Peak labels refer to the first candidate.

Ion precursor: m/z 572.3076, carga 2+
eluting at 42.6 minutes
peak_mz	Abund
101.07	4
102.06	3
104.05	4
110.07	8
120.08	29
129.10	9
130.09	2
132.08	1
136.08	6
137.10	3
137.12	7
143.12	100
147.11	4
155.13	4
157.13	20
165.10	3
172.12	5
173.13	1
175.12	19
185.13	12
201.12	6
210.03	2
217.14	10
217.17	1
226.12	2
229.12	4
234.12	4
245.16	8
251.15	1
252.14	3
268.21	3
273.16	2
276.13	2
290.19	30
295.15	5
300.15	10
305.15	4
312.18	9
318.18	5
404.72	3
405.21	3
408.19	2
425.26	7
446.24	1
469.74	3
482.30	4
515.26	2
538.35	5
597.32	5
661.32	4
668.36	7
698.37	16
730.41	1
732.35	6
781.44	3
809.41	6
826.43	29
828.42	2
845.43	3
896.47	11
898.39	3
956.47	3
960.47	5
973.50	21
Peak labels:
  175.12 y1
  312.18 y2
  425.26 y3
  538.35 y4
  698.37 y5
  826.43 y6
  973.50 y7
  318.18 b2
  446.24 b3
  295.15 y2-NH3
  809.41 y6-NH3
  405.21 y6-NH3 2+
  956.47 y7-NH3
  143.12 a1
  290.19 a2
  251.15 int. LH
  276.13 int. FQ
  101.07 immonium Q
  110.07 immonium H
  120.08 immonium F
Putative IDs:
  [Carbamidomethyl]-LFQC[Carbamidomethyl]LLHR 0.85
Modifications: carbamidomethylation on the N-terminus and carbamidomethylation on C4
Mass error: -1.1 ppm
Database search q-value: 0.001
Protein: X-ray repair cross-complementing protein 5 (XRCC5, P13010)
Protein positions: 490-497
Organism: Homo sapiens
Measured neutral mass: 1142.601 Da
Stretches of unproven order: none

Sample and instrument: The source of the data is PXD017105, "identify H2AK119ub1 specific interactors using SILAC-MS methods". Sample origin: Homo sapiens. The sample: strain: HEK293T; material: nuclear extract pull-down; extract: mononucleosome pull-down, in-gel digest; bait: H2AK119ub1 mononucleosome and unmodified H2A mononucleosome mixed. The digesting enzyme was trypsin. Fragmentation by HCD; spectra measured on Q Exactive.